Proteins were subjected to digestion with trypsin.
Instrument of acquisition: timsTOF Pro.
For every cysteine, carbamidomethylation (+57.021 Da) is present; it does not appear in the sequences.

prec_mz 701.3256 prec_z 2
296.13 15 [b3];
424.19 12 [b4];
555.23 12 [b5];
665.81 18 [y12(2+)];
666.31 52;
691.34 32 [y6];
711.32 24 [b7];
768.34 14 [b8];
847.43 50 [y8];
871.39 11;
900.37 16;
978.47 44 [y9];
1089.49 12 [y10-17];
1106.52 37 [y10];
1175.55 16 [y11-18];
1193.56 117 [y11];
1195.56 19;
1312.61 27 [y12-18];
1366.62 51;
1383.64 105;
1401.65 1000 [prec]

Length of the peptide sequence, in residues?
A total of 13 residues.

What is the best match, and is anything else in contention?
1) AHSQMGVGMLQDK (99%)

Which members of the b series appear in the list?
b3, b4, b5, b7 and b8.

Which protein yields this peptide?
MICOS complex subunit (PDIGIT_LOCUS11979, A0A9W4ULH5), residues 220 to 232.

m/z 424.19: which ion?
m/z 424.19 is identified as b4, representing the first 4 residues (AHSQ), charge 1+.